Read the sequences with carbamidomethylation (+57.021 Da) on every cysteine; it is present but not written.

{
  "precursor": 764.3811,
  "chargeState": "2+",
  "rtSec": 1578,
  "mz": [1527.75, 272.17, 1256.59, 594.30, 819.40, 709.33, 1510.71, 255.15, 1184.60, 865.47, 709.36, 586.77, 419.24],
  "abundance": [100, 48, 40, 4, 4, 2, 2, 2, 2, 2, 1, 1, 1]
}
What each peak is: 1527.75 -> precursor, 272.17 -> y2, 1256.59 -> b11, 594.30 -> y5-H2O, 819.40 -> b7, 255.15 -> y2-NH3, 865.47 -> y7, 709.36 -> y6, 419.24 -> b4
ID: GLFTEDRPQPDPR, probability 90%
Modified residues: none
Chemical formula: C66H102N20O22
Error: -0.1 ppm
Intensity explained: 96%
Bonds covered: 4 of 12
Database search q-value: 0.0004
Species: Caulobacter vibrioides
Precursor neutral mass: 1526.748 Da
Order taken from the database: G1-T4, E5-D6, P8-D11, P12-R13

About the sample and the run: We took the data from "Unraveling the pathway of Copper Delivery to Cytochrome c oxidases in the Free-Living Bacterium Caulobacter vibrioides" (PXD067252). The sample was prepared from Caulobacter vibrioides NA1000. Sample conditions: strain: NA1000; material: whole cells. The proteins had been digested by trypsin. Mass spectrometer used: timsTOF Pro.